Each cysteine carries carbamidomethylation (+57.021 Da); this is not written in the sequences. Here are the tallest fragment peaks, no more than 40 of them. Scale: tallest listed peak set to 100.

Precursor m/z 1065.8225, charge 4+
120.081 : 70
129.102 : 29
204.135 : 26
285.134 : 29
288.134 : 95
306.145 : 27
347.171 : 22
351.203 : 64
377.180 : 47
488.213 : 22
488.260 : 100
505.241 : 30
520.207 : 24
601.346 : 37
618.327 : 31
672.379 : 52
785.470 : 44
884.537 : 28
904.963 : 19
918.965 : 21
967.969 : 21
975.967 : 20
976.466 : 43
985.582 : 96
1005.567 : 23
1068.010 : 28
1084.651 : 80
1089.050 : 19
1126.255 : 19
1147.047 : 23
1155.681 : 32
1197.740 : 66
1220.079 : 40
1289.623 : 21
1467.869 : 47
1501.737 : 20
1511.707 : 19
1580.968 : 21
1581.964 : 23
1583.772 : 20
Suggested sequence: GTFAQLSELHCDKLHVDPENFKLLGNVLVTVLAIHFGK
Certainty: 0.99
Molecular formula: C195H307N51O54S | Monoisotopic mass: 4259.2565 Da | Mass error: +1.0 ppm | Intensity explained: 83% | Bond coverage: 19 of 37 | Precursor neutral mass: 4259.261 Da
Marked peaks: 204.135 (y2 +GK), 351.203 (y3 +F), 488.260 (y4 +H), 601.346 (y5 +I), 672.379 (y6 +A), 785.470 (y7 +L), 884.537 (y8 +V), 985.582 (y9 +T), 1084.651 (y10 +V), 1197.740 (y11 +L), 1467.869 (y14 +GNV), 1580.968 (y15 +L), 306.145 (b3 +GTF), 377.180 (b4 +A), 505.241 (b5 +Q), 618.327 (b6 +L), 918.965 (b16²⁺), 976.466 (b17²⁺ +D), 1220.079 (b21²⁺), 1126.255 (b30³⁺), 129.102 (y1-H2O), 288.134 (b3-H2O), 488.213 (b5-NH3), 1583.772 (b14-NH3), 967.969 (b17-NH3²⁺), 285.134 (int HF), 347.171 (int FAQ), 120.081 (Imm-F), 1581.964 (y15+i)

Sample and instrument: The sample is from Homo sapiens. The protein sample was treated with trypsin for digestion. Peptides were fragmented with HCD.